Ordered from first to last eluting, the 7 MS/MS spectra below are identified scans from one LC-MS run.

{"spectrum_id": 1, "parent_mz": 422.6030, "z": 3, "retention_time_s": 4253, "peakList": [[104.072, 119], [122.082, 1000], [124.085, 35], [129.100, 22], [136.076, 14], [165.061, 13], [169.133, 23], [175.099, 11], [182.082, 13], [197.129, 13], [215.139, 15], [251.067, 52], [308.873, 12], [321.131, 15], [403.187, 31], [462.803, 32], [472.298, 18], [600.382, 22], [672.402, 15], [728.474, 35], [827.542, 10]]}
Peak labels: 215.139 a2; 308.873 y8(3+); 462.803 y8(2+); 600.382 y5; 728.474 y6; 827.542 y7
Peptide: ELVPVKQALLR 90%
Theoretical neutral mass: 1264.7867 Da
Explained intensity: 8%
Precursor neutral mass: 1264.787 Da

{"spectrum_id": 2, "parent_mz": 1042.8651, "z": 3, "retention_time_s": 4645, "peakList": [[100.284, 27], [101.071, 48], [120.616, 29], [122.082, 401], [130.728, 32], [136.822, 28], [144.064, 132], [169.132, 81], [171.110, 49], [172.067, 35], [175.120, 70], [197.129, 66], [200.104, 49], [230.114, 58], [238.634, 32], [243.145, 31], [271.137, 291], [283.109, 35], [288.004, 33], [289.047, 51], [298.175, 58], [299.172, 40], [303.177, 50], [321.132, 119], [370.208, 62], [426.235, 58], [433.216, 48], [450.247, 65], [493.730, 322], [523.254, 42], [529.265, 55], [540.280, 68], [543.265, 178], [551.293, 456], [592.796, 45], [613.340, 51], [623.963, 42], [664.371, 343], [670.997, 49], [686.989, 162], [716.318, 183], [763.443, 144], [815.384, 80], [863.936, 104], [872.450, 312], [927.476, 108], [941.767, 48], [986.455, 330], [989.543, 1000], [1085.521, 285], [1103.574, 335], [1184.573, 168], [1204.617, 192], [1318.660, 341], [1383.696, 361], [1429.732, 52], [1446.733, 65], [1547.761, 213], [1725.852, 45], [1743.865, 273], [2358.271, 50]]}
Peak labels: 101.071 immonium Q; 169.132 PV-CO internal; 175.120 y1; 197.129 PV internal; 200.104 AQ internal; 230.114 TQ internal; 243.145 a3; 271.137 b3; 298.175 PVT internal; 299.172 VAQ internal; 303.177 y2; 370.208 b4; 426.235 QPVT internal; 433.216 y3-NH3; 450.247 y3; 493.730 b10(2+); 540.280 PVTQN internal; 543.265 b11(2+); 551.293 y4; 592.796 b12(2+); 613.340 b6; 664.371 y5; 763.443 y6; 863.936 y15-NH3(2+); 872.450 y15(2+); 927.476 y16-H2O(2+); 986.455 b10; 989.543 y8; 1085.521 b11; 1103.574 y9; 1184.573 b12; 1204.617 y10; 1318.660 y11; 1383.696 b14; 1429.732 y12-NH3; 1446.733 y12; 1547.761 y13
Peptide: NGVVKDSGNDVVAQPVTQNTNPEVITFQR 99%
Theoretical neutral mass: 3125.5742 Da
Explained intensity: 76%
Precursor neutral mass: 3125.573 Da

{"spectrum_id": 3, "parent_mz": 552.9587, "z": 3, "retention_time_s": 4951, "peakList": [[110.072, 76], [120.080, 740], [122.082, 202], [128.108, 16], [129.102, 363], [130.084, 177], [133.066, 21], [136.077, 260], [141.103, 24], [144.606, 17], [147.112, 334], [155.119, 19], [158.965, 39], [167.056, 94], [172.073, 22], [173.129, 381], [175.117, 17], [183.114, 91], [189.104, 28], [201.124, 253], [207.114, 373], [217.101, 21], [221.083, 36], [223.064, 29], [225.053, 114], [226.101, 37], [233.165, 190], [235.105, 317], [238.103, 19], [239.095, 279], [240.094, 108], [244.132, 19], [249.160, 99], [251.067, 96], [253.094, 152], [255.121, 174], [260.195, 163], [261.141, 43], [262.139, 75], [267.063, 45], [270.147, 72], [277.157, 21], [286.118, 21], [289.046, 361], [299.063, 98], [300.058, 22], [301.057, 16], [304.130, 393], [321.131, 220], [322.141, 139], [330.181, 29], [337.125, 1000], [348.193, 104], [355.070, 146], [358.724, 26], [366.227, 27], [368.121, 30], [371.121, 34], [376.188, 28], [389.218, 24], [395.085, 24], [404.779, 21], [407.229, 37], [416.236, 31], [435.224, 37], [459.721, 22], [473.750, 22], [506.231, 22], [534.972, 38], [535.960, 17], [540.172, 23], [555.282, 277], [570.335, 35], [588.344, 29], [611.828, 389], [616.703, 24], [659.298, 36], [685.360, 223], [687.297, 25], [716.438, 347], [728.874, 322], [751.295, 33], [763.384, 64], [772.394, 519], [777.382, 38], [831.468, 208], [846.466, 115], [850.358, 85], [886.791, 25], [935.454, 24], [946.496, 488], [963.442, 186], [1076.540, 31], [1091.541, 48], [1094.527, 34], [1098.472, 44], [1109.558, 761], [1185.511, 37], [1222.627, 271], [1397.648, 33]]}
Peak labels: 120.080 immonium F; 129.102 y1-H2O; 130.084 y1-NH3; 136.077 immonium Y; 147.112 y1; 173.129 a2; 183.114 b2-H2O; 201.124 b2; 207.114 SF-CO internal; 235.105 SF internal; 260.195 y2; 270.147 b3-H2O; 304.130 SSF-H2O internal; 322.141 SSF internal; 330.181 SFL-H2O internal; 348.193 SFL internal; 358.724 y6(2+); 407.229 y7-H2O(2+); 416.236 y7(2+); 435.224 b4; 473.750 y8(2+); 555.282 y9(2+); 611.828 y10(2+); 685.360 y11(2+); 716.438 y6; 728.874 y12(2+); 763.384 y13-H2O(2+); 772.394 y13(2+); 831.468 y7; 946.496 y8; 1091.541 y9-H2O; 1109.558 y9; 1222.627 y10; 1397.648 b12
Peptide: ISSFLYDDSRNVLK 99%
Theoretical neutral mass: 1655.8519 Da
Explained intensity: 62%
Precursor neutral mass: 1655.854 Da

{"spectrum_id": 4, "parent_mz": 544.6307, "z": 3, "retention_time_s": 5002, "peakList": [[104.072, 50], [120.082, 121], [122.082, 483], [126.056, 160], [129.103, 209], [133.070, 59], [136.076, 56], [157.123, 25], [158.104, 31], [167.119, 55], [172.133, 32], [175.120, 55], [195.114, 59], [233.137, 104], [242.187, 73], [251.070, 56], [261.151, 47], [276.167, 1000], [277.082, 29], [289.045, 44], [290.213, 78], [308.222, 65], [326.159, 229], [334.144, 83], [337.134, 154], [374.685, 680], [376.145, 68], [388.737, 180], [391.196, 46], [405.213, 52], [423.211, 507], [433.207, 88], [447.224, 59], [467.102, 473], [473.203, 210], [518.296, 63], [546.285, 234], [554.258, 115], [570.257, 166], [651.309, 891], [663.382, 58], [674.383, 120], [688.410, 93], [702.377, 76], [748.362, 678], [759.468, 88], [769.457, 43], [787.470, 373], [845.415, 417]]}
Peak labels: 120.082 immonium F; 136.076 immonium Y; 167.119 PP-CO internal; 175.120 y1; 195.114 PP internal; 242.187 b2; 276.167 y2; 326.159 y5(2+); 374.685 y6(2+); 391.196 y3; 423.211 y7(2+); 433.207 FEGV internal; 447.224 IFEG internal; 473.203 PPYD internal; 518.296 KIFE internal; 554.258 y4; 570.257 PPPYD internal; 651.309 y5; 688.410 b6; 748.362 y6; 769.457 b7-H2O; 787.470 b7; 845.415 y7
Peptide: LKIFEGVPPPYDTR 99%
Theoretical neutral mass: 1630.8719 Da
Explained intensity: 67%
Precursor neutral mass: 1630.870 Da

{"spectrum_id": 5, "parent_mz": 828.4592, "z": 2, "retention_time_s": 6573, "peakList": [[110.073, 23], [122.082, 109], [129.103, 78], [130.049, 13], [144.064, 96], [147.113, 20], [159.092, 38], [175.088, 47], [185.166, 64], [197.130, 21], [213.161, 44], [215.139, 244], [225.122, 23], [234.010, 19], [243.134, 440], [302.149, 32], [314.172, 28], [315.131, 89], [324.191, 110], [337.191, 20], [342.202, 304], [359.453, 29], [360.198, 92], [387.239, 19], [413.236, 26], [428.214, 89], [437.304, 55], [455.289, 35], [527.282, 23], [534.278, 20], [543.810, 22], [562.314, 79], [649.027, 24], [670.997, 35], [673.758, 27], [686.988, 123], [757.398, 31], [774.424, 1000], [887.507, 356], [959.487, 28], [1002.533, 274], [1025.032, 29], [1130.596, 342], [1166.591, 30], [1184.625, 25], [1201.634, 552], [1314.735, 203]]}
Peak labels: 185.166 IV-CO internal; 213.161 IV internal; 215.139 a2; 225.122 b2-H2O; 243.134 b2; 302.149 PGF internal; 315.131 AQD internal; 324.191 b3-H2O; 342.202 b3; 360.198 y3; 428.214 IAQD internal; 455.289 b4; 757.398 y7-NH3; 774.424 y7; 887.507 y8; 1002.533 y9; 1130.596 y10; 1166.591 b11-NH3; 1201.634 y11; 1314.735 y12
Peptide: EIVIAQDIPGFIANR 99%
Theoretical neutral mass: 1654.9043 Da
Explained intensity: 80%
Precursor neutral mass: 1654.904 Da

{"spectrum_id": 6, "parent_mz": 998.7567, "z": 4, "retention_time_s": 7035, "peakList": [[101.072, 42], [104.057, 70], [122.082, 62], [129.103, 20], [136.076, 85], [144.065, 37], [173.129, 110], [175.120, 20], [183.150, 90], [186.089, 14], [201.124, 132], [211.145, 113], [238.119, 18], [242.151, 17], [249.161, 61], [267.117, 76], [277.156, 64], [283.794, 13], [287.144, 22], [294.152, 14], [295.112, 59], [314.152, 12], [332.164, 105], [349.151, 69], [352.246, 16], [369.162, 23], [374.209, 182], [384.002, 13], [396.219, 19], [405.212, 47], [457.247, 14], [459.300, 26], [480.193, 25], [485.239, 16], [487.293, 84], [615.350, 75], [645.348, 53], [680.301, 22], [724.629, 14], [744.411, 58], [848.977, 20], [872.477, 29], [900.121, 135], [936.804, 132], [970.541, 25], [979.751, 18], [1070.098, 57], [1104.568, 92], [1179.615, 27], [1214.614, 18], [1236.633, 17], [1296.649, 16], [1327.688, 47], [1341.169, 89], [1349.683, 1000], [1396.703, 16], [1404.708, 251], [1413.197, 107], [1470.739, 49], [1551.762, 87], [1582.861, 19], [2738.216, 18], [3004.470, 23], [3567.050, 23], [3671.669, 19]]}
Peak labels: 101.072 immonium Q; 136.076 immonium Y; 173.129 a2; 175.120 y1; 183.150 PI-CO internal; 186.089 GQ internal; 201.124 b2; 211.145 PI internal; 242.151 IQ internal; 249.161 IY-CO internal; 267.117 MY-CO internal; 277.156 IY internal; 295.112 MY internal; 314.152 b3-H2O; 332.164 b3; 349.151 YGQ internal; 374.209 PIY internal; 405.212 YIQ internal; 480.193 MYGQ internal; 487.293 PIYI internal; 615.350 PIYIQ internal; 645.348 y5; 680.301 b6; 744.411 y6; 848.977 y14(2+); 872.477 y7; 900.121 y23(3+); 1070.098 y18(2+); 1236.633 y21(2+); 1327.688 y11; 1341.169 y23-NH3(2+); 1349.683 y23(2+); 1404.708 y24-H2O(2+); 1551.762 y26(2+)
Peptide: SIMYGQPIYIQPEDCDSLLEIKKNNNIQVGQWVR 90%
Theoretical neutral mass: 3990.9972 Da
Explained intensity: 77%
Precursor neutral mass: 3990.998 Da

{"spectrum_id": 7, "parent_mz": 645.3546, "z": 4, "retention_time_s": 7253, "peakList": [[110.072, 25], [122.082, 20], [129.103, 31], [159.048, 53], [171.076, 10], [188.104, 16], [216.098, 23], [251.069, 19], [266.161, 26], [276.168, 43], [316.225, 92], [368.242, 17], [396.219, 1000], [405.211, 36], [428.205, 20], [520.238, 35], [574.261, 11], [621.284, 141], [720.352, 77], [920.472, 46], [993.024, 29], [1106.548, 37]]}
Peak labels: 110.072 immonium H; 188.104 a2; 216.098 b2; 276.168 y2; 405.211 y3; 520.238 y4; 621.284 y5; 720.352 y6; 920.472 y8; 1106.548 y9
Peptide: NTLHKPVVNIDKLWSLVTDETR 90%
Theoretical neutral mass: 2577.3915 Da
Explained intensity: 27%
Precursor neutral mass: 2577.389 Da

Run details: Source organism: Paramecium tetraurelia. The study examines the role of the Spt4-Spt5 elongation complex in germline non-coding transcription during meiosis in Paramecium tetraurelia. Cells expressing 3xFLAG-tagged Spt4mB or Spt5m, and control cells, were harvested at the start of the sexual cycle, and anti-FLAG pull-downs were analysed by mass spectrometry to identify interacting proteins. Anti-FLAG M2 agarose immunoprecipitation from whole-cell lysates, glycine or 3xFLAG peptide elution; TCEP reduction, MMTS blocking, trypsin digestion; nanoACQUITY RP-18 nano-LC, 160 min ACN gradient, Q Exactive data-dependent MS/MS. Recorded for this sample: material: whole-cell extract; time: beginning of sexual cycle (meiosis); medium: WGP medium, then starved; extract: anti-FLAG immunoprecipitate. Proteolytic enzyme: trypsin. Which instrument? Q Exactive.